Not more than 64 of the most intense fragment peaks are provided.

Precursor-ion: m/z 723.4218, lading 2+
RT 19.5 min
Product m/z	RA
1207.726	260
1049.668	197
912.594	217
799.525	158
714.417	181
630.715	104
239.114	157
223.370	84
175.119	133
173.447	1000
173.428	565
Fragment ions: 175.119 = y1 +R | 799.525 = y7 | 912.594 = y8 +I | 1049.668 = y9 +H | 1207.726 = y11 +SA | 239.114 = b2 +HT | 714.417 = precursor-H2O(2+)
Leading candidate: HTSAHILAQAIKR
Estimated confidence: 90%
Molecular formula: C63H108N22O17; Matched intensity: 43%; Backbone bonds with an ion: 5 of 12; Organism: Clostridioides difficile; Neutral mass: 1444.829 Da

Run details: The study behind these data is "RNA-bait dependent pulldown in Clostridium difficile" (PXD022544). The material is from Clostridioides difficile 630. The sample: strain: 630; material: cell lysate; extract: RNA-bait pull-down eluate (streptavidin beads). Cleaved with trypsin. Spectra were recorded on Orbitrap Fusion using HCD fragmentation.